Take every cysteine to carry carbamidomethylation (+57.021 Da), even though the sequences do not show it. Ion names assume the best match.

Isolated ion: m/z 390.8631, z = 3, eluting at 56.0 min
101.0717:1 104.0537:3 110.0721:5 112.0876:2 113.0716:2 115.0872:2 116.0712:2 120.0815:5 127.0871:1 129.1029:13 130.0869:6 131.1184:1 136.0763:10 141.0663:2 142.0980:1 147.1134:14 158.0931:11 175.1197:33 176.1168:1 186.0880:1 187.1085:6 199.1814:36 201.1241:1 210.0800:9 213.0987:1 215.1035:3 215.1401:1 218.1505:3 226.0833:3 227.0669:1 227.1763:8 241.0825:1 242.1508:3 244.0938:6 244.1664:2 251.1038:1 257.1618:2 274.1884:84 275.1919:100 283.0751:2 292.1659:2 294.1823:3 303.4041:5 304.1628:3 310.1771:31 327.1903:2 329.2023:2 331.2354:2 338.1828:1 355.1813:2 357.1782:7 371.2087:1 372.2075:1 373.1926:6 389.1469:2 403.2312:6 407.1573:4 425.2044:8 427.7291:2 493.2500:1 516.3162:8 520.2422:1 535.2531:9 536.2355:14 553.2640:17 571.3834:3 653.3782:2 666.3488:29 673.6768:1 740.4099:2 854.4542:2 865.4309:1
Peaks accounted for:
y1	175.1197
a2	158.0931
y4	516.3162
b8-H2O^2	425.2044
y3	403.2312
imm(H)	110.0721
y2	304.1628
imm(M)	104.0537
y5^2	327.1903
y5	653.3782
y7^2	427.7291
imm(R-NH3)	112.0876
y7	854.4542
y6	740.4099
y8^2	493.2500
b2	186.0880
Proposed sequence: NAMNSHLVER
Confidence: 99%
Not ruled out: nothing close
Calculated monoisotopic mass: 1169.5611 Da
Precursor error: +5.4 ppm
Cleavages seen: 8 of 9
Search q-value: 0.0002
Protein: Small ribosomal subunit protein uS2m (mRpS2, Q8MSS7)
Taxon: Drosophila melanogaster
Precursor neutral mass: 1169.567 Da

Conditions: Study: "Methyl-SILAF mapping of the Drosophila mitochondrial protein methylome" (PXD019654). This one is from Drosophila melanogaster. Proteins were cut into peptides with trypsin. Fragmentation | HCD.